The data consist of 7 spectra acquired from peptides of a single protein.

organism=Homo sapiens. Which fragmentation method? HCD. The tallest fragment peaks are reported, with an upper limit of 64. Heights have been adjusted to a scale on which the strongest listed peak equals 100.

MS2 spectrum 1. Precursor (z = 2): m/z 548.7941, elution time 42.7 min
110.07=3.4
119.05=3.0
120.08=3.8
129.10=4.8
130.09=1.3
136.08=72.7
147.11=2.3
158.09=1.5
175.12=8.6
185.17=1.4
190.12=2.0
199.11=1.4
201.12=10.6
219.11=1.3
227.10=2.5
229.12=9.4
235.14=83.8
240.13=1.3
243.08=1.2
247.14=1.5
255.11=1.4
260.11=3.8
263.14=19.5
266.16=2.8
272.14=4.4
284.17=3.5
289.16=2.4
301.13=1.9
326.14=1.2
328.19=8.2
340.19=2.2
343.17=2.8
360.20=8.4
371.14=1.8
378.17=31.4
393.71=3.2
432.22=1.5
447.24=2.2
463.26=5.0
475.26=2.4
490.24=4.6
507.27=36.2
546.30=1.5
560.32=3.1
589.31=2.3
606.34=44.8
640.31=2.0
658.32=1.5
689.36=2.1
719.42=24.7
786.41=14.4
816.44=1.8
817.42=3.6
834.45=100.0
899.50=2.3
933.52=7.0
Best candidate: YVDIVFANR
Match confidence: 99%
Ions assigned: immonium F 120.08, immonium Y 136.08, y(1)-NH3 158.09, y(1) 175.12, int(DI-CO) 201.12, int(FA) 219.11, int(DI) 229.12, a(2) 235.14, int(VF) 247.14, b(2) 263.14, y(2)-NH3 272.14, y(2) 289.16, int(VDI) 328.19, y(3)-NH3 343.17, y(3) 360.20, b(3) 378.17, int(VFAN) 432.22, int(DIVF) 475.26, y(4)-NH3 490.24, y(4) 507.27, y(5)-NH3 589.31, y(5) 606.34, y(6) 719.42, y(7)-H2O 816.44, y(7)-NH3 817.42, y(7) 834.45, y(8) 933.52

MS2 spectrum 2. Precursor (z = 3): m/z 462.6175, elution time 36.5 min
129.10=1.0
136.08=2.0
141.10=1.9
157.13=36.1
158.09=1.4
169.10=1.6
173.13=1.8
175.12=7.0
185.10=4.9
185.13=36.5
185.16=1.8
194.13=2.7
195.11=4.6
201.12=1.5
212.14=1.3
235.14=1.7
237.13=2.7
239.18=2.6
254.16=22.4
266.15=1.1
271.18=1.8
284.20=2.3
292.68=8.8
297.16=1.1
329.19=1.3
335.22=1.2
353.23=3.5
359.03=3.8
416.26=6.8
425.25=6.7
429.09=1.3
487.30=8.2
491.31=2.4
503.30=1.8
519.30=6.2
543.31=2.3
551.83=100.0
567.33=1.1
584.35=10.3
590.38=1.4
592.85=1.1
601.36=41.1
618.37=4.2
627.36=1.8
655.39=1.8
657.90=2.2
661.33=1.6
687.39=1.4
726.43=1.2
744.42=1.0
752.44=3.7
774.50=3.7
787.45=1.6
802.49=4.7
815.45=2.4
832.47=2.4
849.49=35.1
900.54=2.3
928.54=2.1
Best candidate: ALVPRPPAPAGALR
Match confidence: 99%
Ions assigned: int(PA-CO) 141.10, a(2) 157.13, y(1)-NH3 158.09, int(PA) 169.10, y(1) 175.12, b(2) 185.13, int(PP) 195.11, int(PR) 254.16, int(PPA) 266.15, y(2)-NH3 271.18, b(3) 284.20, y(6)²⁺ 292.68, int(APAG) 297.16, int(VPR) 353.23, y(4) 416.26, y(9)²⁺ 425.25, y(5) 487.30, y(10)²⁺ 503.30, int(PRPPA) 519.30, y(11)-NH3²⁺ 543.31, y(11)²⁺ 551.83, y(6)-NH3 567.33, y(6) 584.35, y(12)-NH3²⁺ 592.85, y(12)²⁺ 601.36, y(7) 655.39, y(13)²⁺ 657.90, y(8) 752.44, a(8) 774.50, b(8) 802.49, y(9)-NH3 832.47, y(9) 849.49

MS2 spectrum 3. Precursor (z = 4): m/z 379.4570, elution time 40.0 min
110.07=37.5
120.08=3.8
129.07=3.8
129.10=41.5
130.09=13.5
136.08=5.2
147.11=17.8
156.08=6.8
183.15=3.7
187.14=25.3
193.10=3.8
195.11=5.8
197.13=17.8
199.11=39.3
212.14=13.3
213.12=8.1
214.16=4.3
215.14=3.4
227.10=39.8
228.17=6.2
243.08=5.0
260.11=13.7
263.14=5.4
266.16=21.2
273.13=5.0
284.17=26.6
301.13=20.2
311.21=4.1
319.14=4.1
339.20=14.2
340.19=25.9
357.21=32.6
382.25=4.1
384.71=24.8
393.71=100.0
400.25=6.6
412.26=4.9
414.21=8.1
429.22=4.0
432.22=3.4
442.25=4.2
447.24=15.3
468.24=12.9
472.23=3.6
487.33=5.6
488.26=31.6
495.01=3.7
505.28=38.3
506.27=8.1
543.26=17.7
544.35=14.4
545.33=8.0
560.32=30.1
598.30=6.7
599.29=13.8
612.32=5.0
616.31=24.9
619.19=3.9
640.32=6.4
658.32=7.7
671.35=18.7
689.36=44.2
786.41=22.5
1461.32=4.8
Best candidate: KVEMQLPELYHK
Match confidence: 99%
Ions assigned: immonium H 110.07, y(1)-H2O 129.10, y(1)-NH3 130.09, immonium Y 136.08, y(1) 147.11, int(PE-CO) 199.11, int(PE) 227.10, b(2) 228.17, int(MQ) 260.11, y(2)-H2O 266.16, int(YH-CO) 273.13, y(2) 284.17, int(YH) 301.13, b(3)-H2O 339.20, b(3)-NH3 340.19, b(3) 357.21, y(6)-H2O²⁺ 384.71, y(6)²⁺ 393.71, int(LYH) 414.21, y(3)-H2O 429.22, y(3) 447.24, int(QLPE) 468.24, b(4) 488.26, y(8)-H2O²⁺ 505.28, int(ELYH) 543.26, y(4) 560.32, b(5)-H2O 598.30, b(5)-NH3 599.29, b(5) 616.31, y(5)-H2O 671.35, y(5) 689.36, y(6) 786.41

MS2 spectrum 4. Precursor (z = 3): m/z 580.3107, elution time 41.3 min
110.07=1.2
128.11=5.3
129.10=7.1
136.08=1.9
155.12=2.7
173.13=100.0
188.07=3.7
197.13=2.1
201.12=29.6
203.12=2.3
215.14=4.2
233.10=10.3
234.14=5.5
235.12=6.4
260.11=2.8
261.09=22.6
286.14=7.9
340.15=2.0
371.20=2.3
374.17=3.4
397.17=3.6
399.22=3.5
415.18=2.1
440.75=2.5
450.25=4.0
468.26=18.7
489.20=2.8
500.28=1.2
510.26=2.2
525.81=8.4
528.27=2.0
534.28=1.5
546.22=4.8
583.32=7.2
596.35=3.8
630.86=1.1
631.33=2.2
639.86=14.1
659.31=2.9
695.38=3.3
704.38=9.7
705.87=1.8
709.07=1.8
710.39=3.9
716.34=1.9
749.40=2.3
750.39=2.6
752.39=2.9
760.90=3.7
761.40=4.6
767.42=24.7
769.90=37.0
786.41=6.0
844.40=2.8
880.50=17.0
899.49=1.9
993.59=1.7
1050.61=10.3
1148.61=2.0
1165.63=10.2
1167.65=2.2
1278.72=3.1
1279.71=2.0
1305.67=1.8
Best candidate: TVMEIDGLLGNKPHSK
Match confidence: 99%
Ions assigned: immonium H 110.07, y(1)-H2O 129.10, a(2) 173.13, b(2) 201.12, int(ME-CO) 233.10, y(2) 234.14, int(PH) 235.12, int(ME) 261.09, int(IDG) 286.14, y(3) 371.20, int(MEI) 374.17, int(IDGL) 399.22, int(EIDG) 415.18, y(8)²⁺ 440.75, y(4)-H2O 450.25, y(4) 468.26, int(MEID) 489.20, y(10)²⁺ 525.81, y(11)²⁺ 583.32, y(5) 596.35, y(12)-H2O²⁺ 630.86, y(12)²⁺ 639.86, y(13)-H2O²⁺ 695.38, y(13)²⁺ 704.38, y(6) 710.39, y(7)-H2O 749.40, y(7)-NH3 750.39, y(14)-H2O²⁺ 760.90, y(14)-NH3²⁺ 761.40, y(7) 767.42, y(14)²⁺ 769.90, y(8) 880.50, y(9) 993.59, y(10) 1050.61, y(11)-NH3 1148.61, y(11) 1165.63, y(12) 1278.72

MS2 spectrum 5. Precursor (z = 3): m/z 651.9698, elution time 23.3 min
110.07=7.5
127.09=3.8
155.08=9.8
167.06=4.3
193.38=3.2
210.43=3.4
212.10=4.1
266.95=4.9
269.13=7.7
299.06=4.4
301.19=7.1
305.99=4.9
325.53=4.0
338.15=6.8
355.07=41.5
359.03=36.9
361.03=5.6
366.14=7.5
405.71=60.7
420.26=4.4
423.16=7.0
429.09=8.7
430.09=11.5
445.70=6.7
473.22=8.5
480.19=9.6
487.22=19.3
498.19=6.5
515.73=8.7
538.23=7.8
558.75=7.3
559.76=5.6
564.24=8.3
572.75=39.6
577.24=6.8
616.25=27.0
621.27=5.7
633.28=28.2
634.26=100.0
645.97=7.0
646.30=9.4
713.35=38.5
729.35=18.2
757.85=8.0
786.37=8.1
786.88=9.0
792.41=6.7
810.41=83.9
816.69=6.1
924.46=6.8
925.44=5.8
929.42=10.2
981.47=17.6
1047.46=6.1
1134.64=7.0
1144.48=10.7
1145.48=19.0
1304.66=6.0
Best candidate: PGGGNGGPAGGGHGNPPGGGGSGPK
Match confidence: 99%
Ions assigned: immonium H 110.07, a(2) 127.09, b(2) 155.08, b(3) 212.10, b(4) 269.13, y(3) 301.19, b(5)-NH3 366.14, y(10)²⁺ 405.71, b(6)-NH3 423.16, b(7)-NH3 480.19, b(13)²⁺ 487.22, b(14)²⁺ 515.73, y(13)²⁺ 559.76, b(15)-NH3²⁺ 564.24, b(15)²⁺ 572.75, b(8)-NH3 577.24, b(16)²⁺ 621.27, parent-H2O³⁺ 645.97, parent-NH3³⁺ 646.30, y(9) 713.35, y(18)²⁺ 729.35, y(19)²⁺ 757.85, y(20)²⁺ 786.37, y(20)²⁺ iso1 786.88, y(10)-H2O 792.41, y(10) 810.41, y(11) 924.46, y(12) 981.47, b(15) 1144.48

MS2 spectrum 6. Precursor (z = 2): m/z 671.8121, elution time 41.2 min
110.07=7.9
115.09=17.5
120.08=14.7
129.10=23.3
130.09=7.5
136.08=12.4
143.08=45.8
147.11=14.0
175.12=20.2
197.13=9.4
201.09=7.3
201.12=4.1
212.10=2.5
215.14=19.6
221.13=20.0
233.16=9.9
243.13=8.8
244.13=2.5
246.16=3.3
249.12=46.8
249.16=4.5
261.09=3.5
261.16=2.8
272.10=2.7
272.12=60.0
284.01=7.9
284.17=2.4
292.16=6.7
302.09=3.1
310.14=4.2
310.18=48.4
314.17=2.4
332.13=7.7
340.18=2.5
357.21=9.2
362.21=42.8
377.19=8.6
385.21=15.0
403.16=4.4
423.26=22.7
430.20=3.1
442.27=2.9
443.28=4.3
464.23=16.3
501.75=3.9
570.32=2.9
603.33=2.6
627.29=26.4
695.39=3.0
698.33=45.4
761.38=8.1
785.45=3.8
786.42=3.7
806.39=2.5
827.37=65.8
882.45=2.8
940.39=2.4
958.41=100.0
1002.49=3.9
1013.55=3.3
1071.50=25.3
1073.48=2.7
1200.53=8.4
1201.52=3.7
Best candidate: AAEIMEAYSMAR
Match confidence: 99%
Ions assigned: a(2) 115.09, immonium Y 136.08, b(2) 143.08, y(1) 175.12, int(AE) 201.09, int(EI-CO) 215.14, int(EI) 243.13, a(3) 244.13, y(2) 246.16, int(ME) 261.09, b(3) 272.12, int(AEI) 314.17, int(MEA) 332.13, a(4) 357.21, y(3) 377.19, b(4) 385.21, y(4) 464.23, y(5) 627.29, y(6) 698.33, y(7) 827.37, y(8)-H2O 940.39, y(8) 958.41, y(9) 1071.50, y(10) 1200.53

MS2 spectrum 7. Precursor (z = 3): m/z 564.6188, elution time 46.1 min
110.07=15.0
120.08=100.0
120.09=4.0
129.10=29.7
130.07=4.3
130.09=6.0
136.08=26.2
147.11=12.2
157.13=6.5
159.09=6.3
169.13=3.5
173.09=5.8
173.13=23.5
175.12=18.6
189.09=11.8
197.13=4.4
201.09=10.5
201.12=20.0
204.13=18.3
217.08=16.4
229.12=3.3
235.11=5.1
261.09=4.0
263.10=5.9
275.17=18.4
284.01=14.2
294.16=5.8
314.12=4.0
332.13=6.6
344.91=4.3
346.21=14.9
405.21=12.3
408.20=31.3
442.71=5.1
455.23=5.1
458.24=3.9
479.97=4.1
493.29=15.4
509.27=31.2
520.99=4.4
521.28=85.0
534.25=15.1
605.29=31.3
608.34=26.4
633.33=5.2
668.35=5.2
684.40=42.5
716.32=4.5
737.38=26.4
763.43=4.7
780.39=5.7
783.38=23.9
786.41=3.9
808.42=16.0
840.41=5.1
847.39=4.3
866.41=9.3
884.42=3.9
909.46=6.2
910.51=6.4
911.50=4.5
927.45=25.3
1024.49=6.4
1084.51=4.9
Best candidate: HGVNLFDTAEVYAAGK
Match confidence: 99%
Ions assigned: immonium H 110.07, immonium F 120.08, y(1)-H2O 129.10, y(1)-NH3 130.09, immonium Y 136.08, y(1) 147.11, int(TA) 173.09, int(DT-CO) 189.09, int(AE) 201.09, int(EV-CO) 201.12, y(2) 204.13, int(DT) 217.08, int(EV) 229.12, int(YA) 235.11, int(FD) 263.10, y(3) 275.17, b(3) 294.16, y(4) 346.21, b(4) 408.20, b(8)²⁺ 442.71, y(9)²⁺ 455.23, a(5) 493.29, y(5) 509.27, b(5) 521.28, y(6) 608.34, b(6) 668.35, y(7) 737.38, b(7) 783.38, y(8) 808.42, b(8)-H2O 866.41, b(8) 884.42, y(9) 909.46, y(10) 1024.49, b(10) 1084.51

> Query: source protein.
Voltage-gated potassium channel subunit beta-3 (KCNAB3, O43448).

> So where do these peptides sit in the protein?
PGGGNGGPAGGGHGNPPGGGGSGPK (28-52), ALVPRPPAPAGALR (56-69), HGVNLFDTAEVYAAGK (120-135), YVDIVFANR (192-200), AAEIMEAYSMAR (233-244), KVEMQLPELYHK (265-276), TVMEIDGLLGNKPHSK (388-403).

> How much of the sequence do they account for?
26% of the protein: 104 of 404 residues.